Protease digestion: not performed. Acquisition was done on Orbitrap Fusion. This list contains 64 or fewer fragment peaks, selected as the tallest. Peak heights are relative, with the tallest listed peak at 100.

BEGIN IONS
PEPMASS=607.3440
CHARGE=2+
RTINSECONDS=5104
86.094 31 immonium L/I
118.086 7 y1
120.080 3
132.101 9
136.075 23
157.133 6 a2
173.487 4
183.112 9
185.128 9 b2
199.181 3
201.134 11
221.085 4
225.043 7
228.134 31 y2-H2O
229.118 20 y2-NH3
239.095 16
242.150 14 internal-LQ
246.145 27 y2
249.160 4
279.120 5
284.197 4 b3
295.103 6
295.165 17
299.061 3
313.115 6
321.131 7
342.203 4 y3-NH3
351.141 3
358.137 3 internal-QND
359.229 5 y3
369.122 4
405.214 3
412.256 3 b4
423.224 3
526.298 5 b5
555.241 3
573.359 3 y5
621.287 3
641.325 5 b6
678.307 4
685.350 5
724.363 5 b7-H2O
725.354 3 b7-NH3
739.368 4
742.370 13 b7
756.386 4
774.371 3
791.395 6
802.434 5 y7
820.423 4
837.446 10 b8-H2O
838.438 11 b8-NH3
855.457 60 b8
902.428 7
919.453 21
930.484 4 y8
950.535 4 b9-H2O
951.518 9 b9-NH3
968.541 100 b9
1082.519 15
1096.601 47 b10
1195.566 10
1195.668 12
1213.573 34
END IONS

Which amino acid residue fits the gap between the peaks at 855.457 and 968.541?
The difference is 113.084, which corresponds to leucine or isoleucine (L/I), residue mass 113.084.

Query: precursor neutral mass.
The m/z less the proton mass (1.00728), all multiplied by 2, is 1212.673 Da.

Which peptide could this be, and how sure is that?
1. ALVQNDTLLQV, probability 99%
Looks chimeric with: YLTNEGIQYL [z=2] - y1 132.101, y2 295.165, y3 423.224, b5 621.287, b6 678.307, b7 791.395, b8 919.453, b9 1082.519